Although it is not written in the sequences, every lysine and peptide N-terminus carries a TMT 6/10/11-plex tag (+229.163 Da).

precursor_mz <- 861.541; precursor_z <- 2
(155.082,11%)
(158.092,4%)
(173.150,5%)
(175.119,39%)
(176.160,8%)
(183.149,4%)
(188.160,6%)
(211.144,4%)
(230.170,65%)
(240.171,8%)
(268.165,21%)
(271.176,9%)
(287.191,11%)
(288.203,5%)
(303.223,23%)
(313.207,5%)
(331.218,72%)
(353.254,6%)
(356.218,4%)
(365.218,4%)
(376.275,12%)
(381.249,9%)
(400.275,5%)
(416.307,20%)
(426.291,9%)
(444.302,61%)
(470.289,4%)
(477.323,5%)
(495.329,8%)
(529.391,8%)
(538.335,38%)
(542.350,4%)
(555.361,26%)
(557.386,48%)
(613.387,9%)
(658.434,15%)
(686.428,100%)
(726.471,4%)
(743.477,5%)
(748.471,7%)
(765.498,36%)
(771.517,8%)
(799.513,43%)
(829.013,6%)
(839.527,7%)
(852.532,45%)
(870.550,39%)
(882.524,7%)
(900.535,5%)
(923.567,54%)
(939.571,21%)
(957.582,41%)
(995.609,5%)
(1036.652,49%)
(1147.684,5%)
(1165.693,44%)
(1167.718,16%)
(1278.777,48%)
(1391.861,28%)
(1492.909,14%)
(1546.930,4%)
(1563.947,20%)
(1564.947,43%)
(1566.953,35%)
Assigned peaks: y1 +R = 175.119, y2 +L = 288.203, y5 +PGI = 555.361, y7 +PL = 765.498, y8 +S = 852.532, y9 +A = 923.567, y10 +I = 1036.652, y11 +E = 1165.693, y12 +L = 1278.777, y13 +I = 1391.861, b1 +T = 331.218, b2 +I = 444.302, b3 +L = 557.386, b4 +E = 686.428, b5 +I = 799.513, b6 +A = 870.550, b7 +S = 957.582, b9 +PL = 1167.718, y1-NH3 = 158.092, y2-NH3 = 271.176, y5-NH3 = 538.335, y7-NH3 = 748.471, y11-H2O = 1147.684, b2-H2O = 426.291, b7-H2O = 939.571, a1 = 303.223, a2 = 416.307, a3 = 529.391, a4 = 658.434, a5 = 771.517, PG internal = 155.082, PL-CO internal = 183.149, PL internal = 211.144, LPG internal = 268.165, ILE internal = 356.218, PLPG internal = 365.218, LPGI internal = 381.249, intact tag = 230.170
Rank 1: TILEIASPLPGILR 99%
Molecular formula: C77[13C]4H141N18[15N]O21; Calculated mass: 1721.0654 Da; Share of listed intensity explained: 81%; Bond coverage: 10 of 13; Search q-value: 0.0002; Source protein: Sponge, isoform E (spg, Q9VAS8); Protein positions: 1462-1475; Precursor neutral mass: 1721.067 Da

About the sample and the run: The sample originates from Drosophila melanogaster. Experimental condition: run type: fraction series; strain: w1118; material: thorax (skeletal muscle), male; mixed conditions: age 1 week and 8 weeks; fraction: 14. Protein digestion was performed with trypsin. MS2 spectra: HCD, acquired on Orbitrap Fusion.